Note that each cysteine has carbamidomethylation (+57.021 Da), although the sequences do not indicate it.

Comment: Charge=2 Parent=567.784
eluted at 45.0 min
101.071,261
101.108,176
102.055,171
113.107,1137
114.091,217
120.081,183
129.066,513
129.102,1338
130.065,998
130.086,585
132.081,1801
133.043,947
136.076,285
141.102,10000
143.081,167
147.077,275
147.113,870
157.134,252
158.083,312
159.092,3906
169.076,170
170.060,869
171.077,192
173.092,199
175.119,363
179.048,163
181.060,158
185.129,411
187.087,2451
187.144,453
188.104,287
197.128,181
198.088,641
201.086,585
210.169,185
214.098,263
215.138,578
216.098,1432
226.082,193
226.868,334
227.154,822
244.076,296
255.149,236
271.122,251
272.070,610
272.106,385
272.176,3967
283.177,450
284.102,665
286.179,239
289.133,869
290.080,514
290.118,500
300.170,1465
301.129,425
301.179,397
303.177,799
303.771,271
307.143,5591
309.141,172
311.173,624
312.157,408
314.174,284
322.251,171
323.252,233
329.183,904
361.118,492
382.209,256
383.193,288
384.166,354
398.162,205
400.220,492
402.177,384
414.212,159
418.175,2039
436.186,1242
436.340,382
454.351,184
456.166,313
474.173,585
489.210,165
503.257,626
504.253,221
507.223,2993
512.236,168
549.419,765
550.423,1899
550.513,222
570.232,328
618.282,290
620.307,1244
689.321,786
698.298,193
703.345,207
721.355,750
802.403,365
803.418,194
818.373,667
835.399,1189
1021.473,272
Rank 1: LWNTLAECK (confidence 99%)
Calculated mass: 1133.5539 Da
Intensity explained: 45%
Cleavages seen: 8 of 8
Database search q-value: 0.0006
Protein's organism: Drosophila melanogaster
Neutral mass: 1133.553 Da
Order not fixed by the main ion series: none
Assignments: 307.143 y2 | 272.176 a2 | 159.092 W immonium | 507.223 y4 | 418.175 y3-H2O | 300.170 b2 | 129.102 y1-H2O | 620.307 y5 | 436.186 y3 | 835.399 y7 | 133.043 C(cam) immonium | 329.183 int. NTL | 147.113 y1 | 289.133 y2-H2O | 721.355 y6 | 818.373 y7-NH3 | 311.173 int. NTL-H2O | 130.086 y1-NH3 | 290.118 y2-NH3 | 400.220 int. NTLA | 361.118 int. AEC | 402.177 int. WNT | 384.166 int. WNT-H2O | 314.174 int. LAE | 1021.473 y8 | 703.345 y6-H2O | 101.108 K immonium | 102.055 E immonium | 489.210 y4-H2O | 414.212 b3

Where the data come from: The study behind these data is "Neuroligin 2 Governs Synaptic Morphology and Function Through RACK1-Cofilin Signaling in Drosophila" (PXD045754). The biological material was derived from Drosophila melanogaster. Cleaved with trypsin. Acquisition details: instrument Q Exactive, fragmentation HCD.